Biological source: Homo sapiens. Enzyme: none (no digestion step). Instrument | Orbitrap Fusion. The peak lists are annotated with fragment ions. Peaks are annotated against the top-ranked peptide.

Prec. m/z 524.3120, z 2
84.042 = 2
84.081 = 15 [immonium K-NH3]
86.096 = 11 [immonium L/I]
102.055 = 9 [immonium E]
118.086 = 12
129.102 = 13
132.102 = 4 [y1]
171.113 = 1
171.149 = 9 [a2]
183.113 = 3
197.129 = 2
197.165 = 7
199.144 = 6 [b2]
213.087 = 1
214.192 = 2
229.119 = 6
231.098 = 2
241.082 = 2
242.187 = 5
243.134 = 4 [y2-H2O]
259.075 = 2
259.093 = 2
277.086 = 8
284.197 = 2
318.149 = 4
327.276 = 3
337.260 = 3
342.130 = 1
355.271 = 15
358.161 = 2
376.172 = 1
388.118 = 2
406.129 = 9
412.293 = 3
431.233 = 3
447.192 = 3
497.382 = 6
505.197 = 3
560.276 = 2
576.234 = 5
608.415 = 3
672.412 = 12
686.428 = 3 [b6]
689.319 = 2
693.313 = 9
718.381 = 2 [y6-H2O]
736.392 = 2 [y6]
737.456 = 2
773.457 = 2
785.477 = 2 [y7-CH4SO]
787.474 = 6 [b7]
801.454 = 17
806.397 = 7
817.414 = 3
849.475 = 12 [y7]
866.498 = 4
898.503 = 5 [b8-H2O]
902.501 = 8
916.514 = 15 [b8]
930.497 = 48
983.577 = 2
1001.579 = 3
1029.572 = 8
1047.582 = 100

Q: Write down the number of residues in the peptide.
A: Its length is 9 residues.

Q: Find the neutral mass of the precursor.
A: 1046.609 Da, from (m/z − 1.00728) × 2.

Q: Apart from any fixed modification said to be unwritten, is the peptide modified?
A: Yes. Modification(s): oxidation on M5.

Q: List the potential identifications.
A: VVLKM(ox)VTEI - 99%
Likely interfering peptide: KIIGIM(ox)EEV (2+), giving y1 118.086, b2 242.187, b3 355.271, y3 376.172, b4 412.293, b6 672.412, y6 693.313, b7 801.454, y7 806.397, b8 930.497